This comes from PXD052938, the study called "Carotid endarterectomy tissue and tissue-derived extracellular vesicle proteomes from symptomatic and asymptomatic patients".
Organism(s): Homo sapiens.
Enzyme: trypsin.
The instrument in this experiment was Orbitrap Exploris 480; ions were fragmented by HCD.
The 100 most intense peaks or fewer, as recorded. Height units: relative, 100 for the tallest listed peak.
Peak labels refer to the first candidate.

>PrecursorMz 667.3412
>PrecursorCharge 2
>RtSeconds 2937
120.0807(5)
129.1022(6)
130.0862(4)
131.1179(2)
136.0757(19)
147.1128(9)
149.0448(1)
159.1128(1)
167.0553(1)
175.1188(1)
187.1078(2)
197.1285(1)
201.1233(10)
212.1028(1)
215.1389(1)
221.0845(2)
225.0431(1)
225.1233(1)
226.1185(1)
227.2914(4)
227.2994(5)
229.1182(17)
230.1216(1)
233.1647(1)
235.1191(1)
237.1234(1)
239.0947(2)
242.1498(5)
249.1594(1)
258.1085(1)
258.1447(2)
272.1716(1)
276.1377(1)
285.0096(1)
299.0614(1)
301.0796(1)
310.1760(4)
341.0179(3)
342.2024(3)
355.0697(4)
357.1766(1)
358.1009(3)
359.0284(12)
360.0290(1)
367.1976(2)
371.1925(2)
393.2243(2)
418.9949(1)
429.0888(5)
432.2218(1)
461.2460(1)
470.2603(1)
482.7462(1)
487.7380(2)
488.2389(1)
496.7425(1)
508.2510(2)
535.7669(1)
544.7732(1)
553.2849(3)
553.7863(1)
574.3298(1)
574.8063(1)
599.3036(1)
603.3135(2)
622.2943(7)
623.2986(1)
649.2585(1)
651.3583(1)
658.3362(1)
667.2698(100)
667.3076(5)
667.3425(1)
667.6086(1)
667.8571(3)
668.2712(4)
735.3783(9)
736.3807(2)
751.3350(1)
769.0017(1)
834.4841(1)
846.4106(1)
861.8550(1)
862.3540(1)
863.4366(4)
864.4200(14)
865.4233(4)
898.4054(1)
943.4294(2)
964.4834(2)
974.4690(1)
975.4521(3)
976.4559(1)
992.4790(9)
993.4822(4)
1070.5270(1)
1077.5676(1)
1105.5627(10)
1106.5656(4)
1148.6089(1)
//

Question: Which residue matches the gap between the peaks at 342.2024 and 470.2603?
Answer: The difference is 128.0579, which corresponds to glutamine (Q), residue mass 128.0586.

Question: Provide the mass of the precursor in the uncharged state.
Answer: Computed: 1332.668 Da. Method: (m/z − 1.00728) × 2.

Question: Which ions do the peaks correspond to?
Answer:
120.0807,imm. F
201.1233,a_2
229.1182,b_2
230.1216,b_2 13C
237.1234,y_2
242.1498,LQ internal
258.1085,QE internal
342.2024,b_3
357.1766,ELN internal
371.1925,ELQ internal
393.2243,y_3
470.2603,b_4
487.7380,y_8-H2O^2+
488.2389,y_8-H2O^2+ 13C
496.7425,y_8^2+
508.2510,y_4
544.7732,y_9-NH3^2+
553.2849,y_9^2+
553.7863,y_9^2+ 13C
599.3036,b_5
622.2943,y_5
623.2986,y_5 13C
658.3362,precursor-H2O^2+
667.3425,precursor^2+
735.3783,y_6
736.3807,y_6 13C
846.4106,y_7-H2O
864.4200,y_7
865.4233,y_7 13C
974.4690,y_8-H2O
975.4521,y_8-NH3
976.4559,y_8-NH3 13C
992.4790,y_8
993.4822,y_8 13C
1105.5627,y_9
1106.5656,y_9 13C

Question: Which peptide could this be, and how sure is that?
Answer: VELQELNDRFA
Probability correct: 99%

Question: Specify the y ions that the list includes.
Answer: y2, y3, y4, y5, y6, y7, y8 and y9.

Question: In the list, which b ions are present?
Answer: b2, b3, b4 and b5.

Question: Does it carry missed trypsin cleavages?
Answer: 1 in total, after R9.